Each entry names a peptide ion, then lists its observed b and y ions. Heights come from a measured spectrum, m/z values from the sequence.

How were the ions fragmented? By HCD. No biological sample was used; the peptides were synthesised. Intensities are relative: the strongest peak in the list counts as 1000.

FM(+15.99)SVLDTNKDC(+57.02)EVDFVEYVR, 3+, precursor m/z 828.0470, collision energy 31
(175.1190, 285) "y1"
(274.1874, 103) "y2"
(295.1111, 821) "b2"
(382.1431, 332) "b3"
(437.2507, 317) "y3"
(481.2115, 100) "b4"
(566.2933, 500) "y4"
(594.2956, 34) "b5"
(665.3617, 391) "y5"
(728.8078, 21) "b12²⁺"
(779.8640, 243) "y12²⁺"
(812.4301, 759) "y6"
(835.8555, 23) "b14²⁺"
(836.8854, 159) "y13²⁺"
(887.4092, 291) "y14²⁺"
(927.4570, 1000) "y7"
(944.9227, 342) "y15²⁺"
(1001.4648, 592) "y16²⁺"
(1026.5255, 474) "y8"
(1050.9989, 119) "y17²⁺"
(1052.5081, 35) "b9"
(1094.5150, 698) "y18²⁺"
(1155.5681, 237) "y9"
(1167.5350, 22) "b10"
(1168.0327, 18) "y19²⁺"
(1315.5988, 355) "y10"
(1430.6256, 545) "y11"
(1558.7206, 104) "y12"
(1672.7635, 63) "y13"
(1773.8113, 26) "y14"
(1888.8381, 33) "y15"

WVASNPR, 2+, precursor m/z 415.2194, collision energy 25
(175.1190, 5) "y1"
(272.1717, 37) "y2"
(272.6455, 1) "y5²⁺"
(286.1550, 130) "b2"
(322.1797, 1) "y6²⁺"
(357.1921, 21) "b3"
(386.2146, 16) "y3"
(444.2242, 1) "b4"
(473.2467, 130) "y4"
(544.2838, 1000) "y5"
(643.3522, 262) "y6"

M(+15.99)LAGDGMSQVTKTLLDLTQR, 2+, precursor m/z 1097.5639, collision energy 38
(175.1190, 303) "y1"
(261.1267, 356) "b2"
(303.1775, 106) "y2"
(332.1638, 250) "b3"
(404.2252, 133) "y3"
(517.3093, 1000) "y4"
(632.3362, 236) "y5"
(745.4203, 224) "y6"
(845.9614, 98) "y15²⁺"
(858.5043, 281) "y7"
(903.4749, 47) "y16²⁺"
(931.9857, 36) "y17²⁺"
(959.5520, 620) "y8"
(967.5042, 41) "y18²⁺"
(1087.6470, 283) "y9"
(1188.6947, 676) "y10"
(1287.7631, 278) "y11"
(1415.8217, 131) "y12"
(1502.8536, 174) "y13"
(1690.9156, 54) "y15"

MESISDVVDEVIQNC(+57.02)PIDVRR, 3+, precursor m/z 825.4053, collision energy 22
(261.0904, 573) "b2"
(348.1224, 192) "b3"
(378.2298, 26) "y6²⁺"
(461.2065, 63) "b4"
(515.2665, 31) "y8²⁺"
(749.8934, 43) "y12²⁺"
(762.3339, 41) "b7"
(807.4069, 168) "y13²⁺"
(856.9410, 226) "y14²⁺"
(906.4753, 102) "y15²⁺"
(963.9887, 236) "y16²⁺"
(1007.5048, 734) "y17²⁺"
(1064.0468, 134) "y18²⁺"
(1107.5627, 1000) "y19²⁺"
(1172.0841, 140) "y20²⁺"

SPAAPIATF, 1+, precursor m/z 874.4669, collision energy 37
(166.0863, 85) "y1"
(185.0921, 329) "b2"
(256.1292, 1000) "b3"
(267.1339, 126) "y2"
(327.1663, 363) "b4"
(338.1711, 33) "y3"
(424.2191, 136) "b5"
(451.2551, 6) "y4"
(537.3031, 40) "b6"
(548.3079, 87) "y5"
(608.3402, 13) "b7"

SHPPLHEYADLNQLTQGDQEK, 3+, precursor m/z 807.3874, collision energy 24
(147.1128, 44) "y1"
(225.0982, 1000) "b2"
(276.1554, 41) "y2"
(322.1510, 21) "b3"
(335.1770, 17) "b6²⁺"
(399.6983, 66) "b7²⁺"
(403.1880, 32) "y7²⁺"
(404.2140, 46) "y3"
(459.7300, 20) "y8²⁺"
(481.2299, 55) "b8²⁺"
(516.7485, 76) "b9²⁺"
(519.2409, 42) "y4"
(523.7593, 35) "y9²⁺"
(532.2878, 21) "b5"
(574.2620, 344) "b10²⁺"
(576.2624, 244) "y5"
(580.7808, 49) "y10²⁺"
(630.8040, 173) "b11²⁺"
(637.3228, 7) "y11²⁺"
(669.3467, 37) "b6"
(687.8255, 270) "b12²⁺"
(694.8362, 17) "y12²⁺"
(704.3210, 162) "y6"
(730.3548, 16) "y13²⁺"
(751.8548, 561) "b13²⁺"
(798.3893, 58) "b7"
(805.3687, 674) "y7"
(808.3968, 750) "b14²⁺"
(811.8865, 9) "y14²⁺"
(858.9207, 97) "b15²⁺"
(876.4078, 8) "y15²⁺"
(918.4527, 341) "y8"
(922.9500, 60) "b16²⁺"
(944.9372, 19) "y16²⁺"
(951.4607, 25) "b17²⁺"
(961.4526, 24) "b8"
(1001.4792, 15) "y17²⁺"
(1008.9741, 31) "b18²⁺"
(1032.4897, 37) "b9"
(1046.5112, 117) "y9"
(1050.0056, 20) "y18²⁺"
(1073.0034, 22) "b19²⁺"
(1098.5320, 938) "y19²⁺"
(1137.5248, 49) "b20²⁺"
(1147.5167, 75) "b10"
(1160.5542, 165) "y10"
(1260.6007, 68) "b11"
(1273.6383, 41) "y11"
(1374.6437, 49) "b12"
(1388.6652, 40) "y12"
(1459.7023, 25) "y13"
(1502.7023, 11) "b13"
(1615.7864, 11) "b14"
(1622.7656, 8) "y14"

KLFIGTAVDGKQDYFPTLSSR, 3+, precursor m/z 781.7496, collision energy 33
(175.1190, 156) "y1"
(242.1863, 117) "b2"
(262.1510, 45) "y2"
(330.6874, 67) "y6²⁺"
(349.1830, 127) "y3"
(389.2547, 142) "b3"
(404.2216, 14) "y7²⁺"
(462.2671, 96) "y4"
(502.3388, 106) "b4"
(559.3602, 22) "b5"
(563.3148, 103) "y5"
(607.2960, 7) "y10²⁺"
(629.8613, 27) "b12²⁺"
(660.3675, 1000) "y6"
(671.3435, 31) "y11²⁺"
(687.3748, 42) "b13²⁺"
(699.8542, 41) "y12²⁺"
(731.4450, 52) "b7"
(757.3677, 57) "y13²⁺"
(768.9065, 9) "b14²⁺"
(806.9019, 24) "y14²⁺"
(807.4359, 336) "y7"
(830.5134, 47) "b8"
(842.4205, 31) "y15²⁺"
(842.4407, 31) "b15²⁺"
(892.9443, 27) "y16²⁺"
(921.4550, 106) "y17²⁺"
(945.5404, 65) "b9"
(970.4993, 213) "y8"
(977.9971, 42) "y18²⁺"
(1002.5618, 25) "b10"
(1051.5312, 53) "y19²⁺"
(1085.5262, 210) "y9"
(1108.0734, 21) "y20²⁺"
(1130.6569, 25) "b11"
(1213.5848, 147) "y10"
(1341.6797, 11) "y11"
(1398.7012, 37) "y12"
(1513.7281, 14) "y13"

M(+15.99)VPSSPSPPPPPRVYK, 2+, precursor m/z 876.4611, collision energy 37
(147.1128, 26) "y1"
(247.1111, 325) "b2"
(344.1638, 91) "b3"
(477.2820, 421) "y8²⁺"
(518.2279, 26) "b5"
(525.8083, 523) "y9²⁺"
(617.8508, 25) "y11²⁺"
(662.3984, 72) "y5"
(753.4092, 75) "y14²⁺"
(759.4512, 324) "y6"
(856.5040, 705) "y7"
(953.5567, 729) "y8"
(1050.6095, 1000) "y9"
(1137.6415, 200) "y10"
(1234.6942, 820) "y11"
(1321.7263, 90) "y12"
(1408.7583, 89) "y13"
(1505.8110, 436) "y14"

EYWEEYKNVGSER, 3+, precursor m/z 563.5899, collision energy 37
(175.1190, 320) "y1"
(274.1454, 12) "y5²⁺"
(293.1132, 44) "b2"
(304.1616, 58) "y2"
(391.1936, 149) "y3"
(395.2143, 106) "y7²⁺"
(448.2150, 1000) "y4"
(476.7460, 103) "y8²⁺"
(479.1925, 23) "b3"
(541.2673, 58) "y9²⁺"
(547.2834, 430) "y5"
(605.7886, 125) "y10²⁺"
(608.2351, 16) "b4"
(661.3264, 792) "y6"
(698.8282, 83) "y11²⁺"
(789.4213, 244) "y7"
(952.4847, 171) "y8"
(1081.5272, 148) "y9"
(1210.5698, 66) "y10"

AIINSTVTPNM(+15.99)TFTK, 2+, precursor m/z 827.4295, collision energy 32
(147.1128, 90) "y1"
(185.1284, 802) "b2"
(248.1605, 112) "y2"
(298.2125, 216) "b3"
(395.2289, 105) "y3"
(412.2554, 120) "b4"
(427.7075, 44) "y7²⁺"
(478.2313, 31) "y8²⁺"
(496.2766, 120) "y4"
(499.2875, 67) "b5"
(600.3351, 21) "b6"
(643.3120, 78) "y5"
(757.3549, 52) "y6"
(854.4077, 1000) "y7"
(955.4553, 767) "y8"
(1054.5238, 264) "y9"
(1155.5714, 190) "y10"
(1242.6035, 150) "y11"
(1356.6464, 171) "y12"
(1406.6985, 23) "b13"
(1469.7305, 28) "y13"